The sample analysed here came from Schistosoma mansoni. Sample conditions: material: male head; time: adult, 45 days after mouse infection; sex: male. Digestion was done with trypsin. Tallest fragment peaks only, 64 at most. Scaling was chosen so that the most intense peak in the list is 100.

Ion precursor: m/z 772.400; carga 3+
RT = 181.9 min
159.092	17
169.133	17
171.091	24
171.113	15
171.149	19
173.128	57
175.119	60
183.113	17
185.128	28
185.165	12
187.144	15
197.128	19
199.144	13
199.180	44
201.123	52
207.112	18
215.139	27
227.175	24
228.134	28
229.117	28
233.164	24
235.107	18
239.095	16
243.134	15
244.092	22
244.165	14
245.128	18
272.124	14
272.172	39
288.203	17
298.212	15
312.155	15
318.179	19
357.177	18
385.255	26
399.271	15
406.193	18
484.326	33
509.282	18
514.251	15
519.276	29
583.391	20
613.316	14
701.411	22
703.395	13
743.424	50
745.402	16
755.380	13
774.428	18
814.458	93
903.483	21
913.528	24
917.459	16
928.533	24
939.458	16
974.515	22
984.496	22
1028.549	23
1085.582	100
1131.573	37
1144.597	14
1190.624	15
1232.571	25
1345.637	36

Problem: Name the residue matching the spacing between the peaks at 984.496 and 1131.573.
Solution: Gap 147.077: phenylalanine (F), residue mass 147.068.

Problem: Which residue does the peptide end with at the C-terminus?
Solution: Arginine, R.

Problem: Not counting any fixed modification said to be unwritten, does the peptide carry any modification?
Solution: Yes, the peptide carries carbamidomethylation on C17.

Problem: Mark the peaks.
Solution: 175.119 y1 | 272.172 y2 | 385.255 y3 | 484.326 y4 | 583.391 y5 | 743.424 y6 | 814.458 y7 | 913.528 y8 | 1028.549 y9 | 1085.582 y10 | 984.496 b10 | 1131.573 b11 | 272.124 int. VGD | 514.251 int. PSDTL | 613.316 int. PSDTLV

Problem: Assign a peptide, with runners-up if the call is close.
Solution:
1. GKPSDTLVEGFVGDVAC[Carbamidomethyl]VVLPR (99%)

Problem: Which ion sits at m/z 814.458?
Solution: That's y7 at m/z 814.458, in other words the last 7 residues (ACVVLPR), charge 1+.

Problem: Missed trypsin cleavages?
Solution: No site was missed.

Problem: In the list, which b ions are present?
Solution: b10 and b11.

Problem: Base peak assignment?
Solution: The peak at m/z 1085.582 belongs to y10, i.e. the last 10 residues (GDVACVVLPR), charge 1+.